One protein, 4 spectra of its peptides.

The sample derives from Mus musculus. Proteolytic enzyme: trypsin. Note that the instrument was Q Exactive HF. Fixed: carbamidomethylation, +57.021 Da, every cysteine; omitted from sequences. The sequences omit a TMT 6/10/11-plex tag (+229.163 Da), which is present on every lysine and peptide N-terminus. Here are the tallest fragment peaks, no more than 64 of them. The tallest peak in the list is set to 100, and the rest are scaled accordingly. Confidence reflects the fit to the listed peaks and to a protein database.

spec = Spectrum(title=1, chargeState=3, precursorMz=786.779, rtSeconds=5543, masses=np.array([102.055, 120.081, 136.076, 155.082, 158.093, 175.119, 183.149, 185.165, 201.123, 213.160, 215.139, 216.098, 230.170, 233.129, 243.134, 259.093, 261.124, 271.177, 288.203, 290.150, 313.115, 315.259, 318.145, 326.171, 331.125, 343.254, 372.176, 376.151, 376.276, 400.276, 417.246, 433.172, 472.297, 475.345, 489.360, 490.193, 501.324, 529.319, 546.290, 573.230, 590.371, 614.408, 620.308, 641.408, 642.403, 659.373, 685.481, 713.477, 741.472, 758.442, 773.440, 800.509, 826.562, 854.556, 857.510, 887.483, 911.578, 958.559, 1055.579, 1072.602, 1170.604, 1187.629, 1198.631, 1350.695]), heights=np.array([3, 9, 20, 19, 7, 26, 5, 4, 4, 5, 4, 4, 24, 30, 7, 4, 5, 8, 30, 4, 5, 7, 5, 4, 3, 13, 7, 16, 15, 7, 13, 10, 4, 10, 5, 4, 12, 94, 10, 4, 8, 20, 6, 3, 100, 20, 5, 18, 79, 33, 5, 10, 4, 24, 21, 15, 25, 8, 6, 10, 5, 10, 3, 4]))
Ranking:
1. LGELVLGPYDNTVVLEELR	99%
Ions assigned: 102.055 [Imm-E] | 136.076 [Imm-Y] | 155.082 [int GP] | 158.093 [y1-NH3] | 175.119 [y1] | 185.165 [int LV-CO] | 201.123 [int TV] | 213.160 [int LV] | 215.139 [int EL-CO] | 216.098 [int NT] | 230.170 [tag ion] | 233.129 [int PY-CO] | 243.134 [int EL] | 259.093 [int EE] | 261.124 [int PY] | 271.177 [y2-NH3] | 288.203 [y2] | 313.115 [int DNT-H2O] | 315.259 [a1] | 318.145 [int GPY] | 331.125 [int DNT] | 343.254 [b1] | 372.176 [int LEE] | 376.151 [int PYD] | 400.276 [b2] | 417.246 [y3] | 433.172 [int GPYD] | 490.193 [int PYDN] | 501.324 [a3] | 529.319 [b3] | 546.290 [y4] | 614.408 [a4] | 642.403 [b4] | 659.373 [y5] | 713.477 [a5] | 741.472 [b5] | 758.442 [y6] | 826.562 [a6] | 854.556 [b6] | 857.510 [y7] | 911.578 [b7] | 958.559 [y8] | 1055.579 [y9-NH3] | 1072.602 [y9] | 1170.604 [y10-NH3] | 1187.629 [y10] | 1350.695 [y11]

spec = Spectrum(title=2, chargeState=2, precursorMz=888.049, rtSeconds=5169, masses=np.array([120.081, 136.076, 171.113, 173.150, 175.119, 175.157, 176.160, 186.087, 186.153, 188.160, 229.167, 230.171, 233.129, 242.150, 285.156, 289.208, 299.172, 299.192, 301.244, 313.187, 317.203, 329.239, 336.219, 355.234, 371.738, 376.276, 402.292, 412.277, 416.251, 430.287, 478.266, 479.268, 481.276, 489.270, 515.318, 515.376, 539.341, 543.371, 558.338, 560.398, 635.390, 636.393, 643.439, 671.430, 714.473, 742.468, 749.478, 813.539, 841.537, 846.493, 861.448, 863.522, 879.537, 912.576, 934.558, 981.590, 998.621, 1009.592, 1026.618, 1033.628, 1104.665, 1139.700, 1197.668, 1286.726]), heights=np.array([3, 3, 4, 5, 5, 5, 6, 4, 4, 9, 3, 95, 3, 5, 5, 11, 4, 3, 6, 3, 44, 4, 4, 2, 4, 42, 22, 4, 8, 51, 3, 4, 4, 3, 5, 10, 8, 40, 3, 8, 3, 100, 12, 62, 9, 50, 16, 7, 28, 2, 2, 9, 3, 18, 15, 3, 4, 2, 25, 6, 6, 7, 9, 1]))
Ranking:
1. SLLQAVANLPYK	99%
Ions assigned: 136.076 [Imm-Y] | 171.113 [int AV] | 186.087 [int AN] | 230.171 [tag ion] | 242.150 [int LQ] | 285.156 [int VAN] | 289.208 [a1] | 299.172 [int QAV] | 313.187 [int LQA] | 317.203 [b1] | 355.234 [int LLQ] | 376.276 [y1] | 402.292 [a2] | 412.277 [b2-H2O] | 430.287 [b2] | 515.376 [a3] | 539.341 [y2] | 543.371 [b3] | 636.393 [y3] | 643.439 [a4] | 671.430 [b4] | 714.473 [a5] | 742.468 [b5] | 749.478 [y4] | 813.539 [a6] | 841.537 [b6] | 846.493 [y5-NH3] | 863.522 [y5] | 879.537 [precursor-NH3²⁺] | 912.576 [b7] | 934.558 [y6] | 998.621 [a8] | 1009.592 [b8-NH3] | 1026.618 [b8] | 1033.628 [y7] | 1104.665 [y8] | 1139.700 [b9]

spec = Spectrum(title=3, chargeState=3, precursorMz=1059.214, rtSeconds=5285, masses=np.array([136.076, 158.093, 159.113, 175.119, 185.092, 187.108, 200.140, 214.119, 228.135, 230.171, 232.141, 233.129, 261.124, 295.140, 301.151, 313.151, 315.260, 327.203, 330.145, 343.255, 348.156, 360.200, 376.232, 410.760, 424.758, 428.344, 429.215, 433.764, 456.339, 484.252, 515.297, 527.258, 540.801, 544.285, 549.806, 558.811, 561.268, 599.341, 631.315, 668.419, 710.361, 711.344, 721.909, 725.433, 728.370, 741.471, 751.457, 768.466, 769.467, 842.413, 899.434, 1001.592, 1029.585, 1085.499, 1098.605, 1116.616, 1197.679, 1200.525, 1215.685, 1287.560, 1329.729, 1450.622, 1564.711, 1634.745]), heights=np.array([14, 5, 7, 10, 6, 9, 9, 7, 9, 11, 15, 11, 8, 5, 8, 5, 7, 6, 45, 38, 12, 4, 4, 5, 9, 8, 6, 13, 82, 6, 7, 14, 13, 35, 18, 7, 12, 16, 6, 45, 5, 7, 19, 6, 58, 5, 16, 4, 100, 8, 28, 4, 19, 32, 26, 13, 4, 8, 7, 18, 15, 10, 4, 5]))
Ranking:
1. LIPDTPYSVNIVALYSDGEGNPSPSQGR	99%
Ions assigned: 136.076 [Imm-Y] | 158.093 [y1-NH3] | 159.113 [int SV-CO] | 175.119 [y1] | 185.092 [int PS] | 187.108 [int SV] | 200.140 [int NI-CO] | 214.119 [int VN] | 228.135 [int NI] | 230.171 [tag ion] | 232.141 [y2] | 233.129 [int PY-CO] | 261.124 [int PY] | 295.140 [int PSQ-H2O] | 301.151 [int SVN] | 313.151 [int PSQ] | 315.260 [a1] | 327.203 [int VNI] | 330.145 [int PYS-H2O] | 343.255 [b1] | 348.156 [int PYS] | 360.200 [y3] | 428.344 [a2] | 456.339 [b2] | 527.258 [y5-NH3] | 544.285 [y5] | 561.268 [int PYSVN] | 631.315 [y6] | 668.419 [b4] | 710.361 [y7-H2O] | 711.344 [y7-NH3] | 728.370 [y7] | 741.471 [a5] | 751.457 [b5-H2O] | 769.467 [b5] | 842.413 [y8] | 899.434 [y9] | 1001.592 [a7] | 1029.585 [b7] | 1085.499 [y11] | 1098.605 [b8-H2O] | 1116.616 [b8] | 1197.679 [b9-H2O] | 1200.525 [y12] | 1215.685 [b9] | 1287.560 [y13] | 1329.729 [b10] | 1450.622 [y14] | 1634.745 [y16]

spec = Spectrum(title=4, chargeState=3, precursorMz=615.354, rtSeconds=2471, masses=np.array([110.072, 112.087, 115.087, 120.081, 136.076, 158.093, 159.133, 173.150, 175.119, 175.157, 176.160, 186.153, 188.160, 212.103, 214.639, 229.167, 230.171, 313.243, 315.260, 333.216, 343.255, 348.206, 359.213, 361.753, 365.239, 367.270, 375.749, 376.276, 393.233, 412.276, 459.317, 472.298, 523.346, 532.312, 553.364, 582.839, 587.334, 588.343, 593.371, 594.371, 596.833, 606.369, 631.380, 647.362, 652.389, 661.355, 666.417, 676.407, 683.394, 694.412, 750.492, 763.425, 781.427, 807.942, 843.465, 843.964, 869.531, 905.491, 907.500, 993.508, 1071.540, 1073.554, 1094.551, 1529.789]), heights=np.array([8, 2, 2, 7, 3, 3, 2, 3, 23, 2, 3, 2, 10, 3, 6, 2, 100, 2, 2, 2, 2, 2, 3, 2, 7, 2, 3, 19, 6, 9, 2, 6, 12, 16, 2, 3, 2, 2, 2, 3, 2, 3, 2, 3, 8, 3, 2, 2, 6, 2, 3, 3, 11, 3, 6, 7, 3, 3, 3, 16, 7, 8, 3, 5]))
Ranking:
1. YKTPDEEFK	99%
Ions assigned: 120.081 [Imm-F] | 136.076 [Imm-Y] | 230.171 [tag ion] | 365.239 [a1] | 375.749 [b2²⁺] | 376.276 [y1] | 393.233 [b1] | 523.346 [y2] | 532.312 [b5²⁺] | 596.833 [b6²⁺] | 652.389 [y3] | 661.355 [b7²⁺] | 750.492 [b2] | 763.425 [y4-H2O] | 781.427 [y4] | 993.508 [y6] | 1094.551 [y7]

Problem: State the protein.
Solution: Collagen alpha-1(XII) chain (Col12a1, Q60847).